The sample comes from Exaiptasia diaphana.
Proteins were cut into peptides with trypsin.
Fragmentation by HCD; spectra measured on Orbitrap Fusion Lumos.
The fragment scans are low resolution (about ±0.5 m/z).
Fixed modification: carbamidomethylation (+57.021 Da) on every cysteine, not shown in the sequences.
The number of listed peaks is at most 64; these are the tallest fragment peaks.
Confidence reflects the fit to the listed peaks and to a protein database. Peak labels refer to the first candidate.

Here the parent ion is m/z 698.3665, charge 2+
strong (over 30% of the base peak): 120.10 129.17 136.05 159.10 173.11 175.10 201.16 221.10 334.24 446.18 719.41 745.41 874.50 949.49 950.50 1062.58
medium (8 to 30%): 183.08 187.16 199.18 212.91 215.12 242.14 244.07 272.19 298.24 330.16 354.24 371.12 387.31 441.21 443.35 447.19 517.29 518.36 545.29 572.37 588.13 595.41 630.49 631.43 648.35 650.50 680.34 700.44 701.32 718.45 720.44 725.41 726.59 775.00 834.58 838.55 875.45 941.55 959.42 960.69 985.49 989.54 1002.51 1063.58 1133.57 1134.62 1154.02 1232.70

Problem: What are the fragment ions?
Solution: y(8)+ at 949.49 | imm F at 120.10 | y(9)+ at 1062.58 | b(3)+ at 334.24 | b(2)+ at 221.10 | y(1)+ at 175.10 | y(8)+ isotope at 950.50 | y(6)+ at 719.41 | y(9)+ isotope at 1063.58 | y(7)+ at 834.58 | y(5)+ at 648.35 | y(6)+ isotope at 720.44 | y(11)+ at 1232.70 | y(3)+ at 387.31

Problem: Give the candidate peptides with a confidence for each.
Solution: YGLIDDAFNLVR, secure

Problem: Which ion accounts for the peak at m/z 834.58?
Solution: The peak at m/z 834.58 comes from y(7)+, that is, the last 7 residues (DAFNLVR), charge 1+.

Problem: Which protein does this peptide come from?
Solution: glutamyl aminopeptidase (A0A913XSS9), residues 682 to 693 (not unique: other genes encoding it, 1).